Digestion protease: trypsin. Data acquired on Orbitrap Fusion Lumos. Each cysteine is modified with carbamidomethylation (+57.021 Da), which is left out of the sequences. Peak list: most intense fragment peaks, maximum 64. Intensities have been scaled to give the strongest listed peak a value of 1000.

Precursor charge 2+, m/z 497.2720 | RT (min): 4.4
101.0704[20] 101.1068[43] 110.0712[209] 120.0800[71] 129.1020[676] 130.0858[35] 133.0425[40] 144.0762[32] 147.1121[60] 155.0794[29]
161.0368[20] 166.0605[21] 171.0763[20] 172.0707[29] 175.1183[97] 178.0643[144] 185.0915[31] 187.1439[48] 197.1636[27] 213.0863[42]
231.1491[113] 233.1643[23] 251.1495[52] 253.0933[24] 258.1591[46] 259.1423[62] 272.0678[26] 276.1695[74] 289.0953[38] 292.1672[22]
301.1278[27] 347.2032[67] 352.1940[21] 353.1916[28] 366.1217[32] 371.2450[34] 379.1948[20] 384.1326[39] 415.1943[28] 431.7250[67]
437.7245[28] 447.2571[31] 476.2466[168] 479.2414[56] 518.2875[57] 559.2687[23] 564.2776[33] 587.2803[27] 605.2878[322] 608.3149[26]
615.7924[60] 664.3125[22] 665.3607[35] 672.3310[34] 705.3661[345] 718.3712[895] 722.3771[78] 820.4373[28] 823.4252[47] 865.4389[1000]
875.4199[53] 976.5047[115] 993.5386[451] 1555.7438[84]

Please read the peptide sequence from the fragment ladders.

Precursor record: m/z 497.2720 | charge 2+ | neutral mass 992.529 Da.

With water plus a proton (19.018) as the starting point, the y ladder from the C-terminus reads:
y1 175.1183: +156.1005 = R
y3 347.2032: +172.0849 = tentatively A + T, order unknown
y4 476.2466: +129.0434 = E
y5 605.2878: +129.0412 = E
y7 865.4389: +260.1511 = tentatively F + L/I, order unknown
MH+ minus the last y ion: 128.10 = K

The b ladder begins at 1.007 (a proton) and is read from the N-terminus:
b2 276.1695: +275.1622 = tentatively F + K, order unknown
b? 718.3712: +442.2017 = a gap, not read here
Gap from the last b ion to MH+ - H2O: 257.15 = tentatively E + K, or R + T, order unknown

Between the cleavages of b 276.1695 and y 865.4389, by the precursor mass: 147.06 = F
Between the cleavages of b 276.1695 and y 605.2878, by the precursor mass: 113.09 = L/I
Between the cleavages of b 718.3712 and y 347.2032, by the precursor mass: 71.03 = A
Between the cleavages of b 718.3712 and y 175.1183, by the precursor mass: 101.05 = T

The spectrum matches KFLEEATR, whose calculated mass is 992.529 Da. Note that the steps do not separate L from I.

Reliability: confident, 99%
Ions assigned: 101.1068 = a1, 120.0800 = Imm-F, 175.1183 = y1, 258.1591 = b2-H2O, 259.1423 = b2-NH3, 276.1695 = b2, 347.2032 = y3, 371.2450 = b3-H2O, 476.2466 = y4, 587.2803 = y5-H2O, 605.2878 = y5, 718.3712 = b6, 865.4389 = y7, 993.5386 = p